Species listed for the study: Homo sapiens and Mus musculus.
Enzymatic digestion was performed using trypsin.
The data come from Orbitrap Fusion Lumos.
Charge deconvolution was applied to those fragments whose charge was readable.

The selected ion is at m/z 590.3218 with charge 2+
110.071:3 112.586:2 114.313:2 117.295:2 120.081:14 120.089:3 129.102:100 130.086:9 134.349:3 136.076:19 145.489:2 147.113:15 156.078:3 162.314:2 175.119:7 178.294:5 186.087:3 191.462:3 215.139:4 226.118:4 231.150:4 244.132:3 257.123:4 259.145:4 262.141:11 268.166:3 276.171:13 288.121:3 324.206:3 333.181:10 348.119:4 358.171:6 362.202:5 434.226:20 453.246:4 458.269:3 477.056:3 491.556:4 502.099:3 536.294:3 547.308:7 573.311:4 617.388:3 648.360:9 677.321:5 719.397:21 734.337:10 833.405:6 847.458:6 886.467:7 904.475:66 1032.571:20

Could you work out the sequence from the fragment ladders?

Given a precursor m/z of 590.3218 and a charge of 2+, the neutral mass equals 1178.629 Da.

For the y series, read from the C-terminus and start from water plus a proton (19.018):
y1 147.113: +128.095 = K
y2 262.141: +115.028 = D
y3 333.181: +71.040 = A
y4 434.226: +101.045 = T
y5 547.308: +113.082 = L/I
y6 648.360: +101.052 = T
y7 719.397: +71.037 = A
y ion 1032.571: +313.174 = an unread stretch
Taking the last y ion from MH+ leaves 147.07 = F

Together the steps give F<gap 313.174>ATLTADK, with each open stretch written as its mass. L is written for L/I.

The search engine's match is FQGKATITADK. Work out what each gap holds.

QGK weighs 313.175, for the gap of 313.174.
Peptide mass: 1178.630 Da (calculated).

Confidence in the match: 0.98
Marked peaks:
mz,ion
129.102,y1-H2O
719.397,y7
434.226,y4
1032.571,y10
147.113,y1
120.081,imm F
262.141,y2
333.181,y3
130.086,y1-NH3
648.360,y6
547.308,y5
847.458,b8
288.121,internal-TAD
244.132,y2-H2O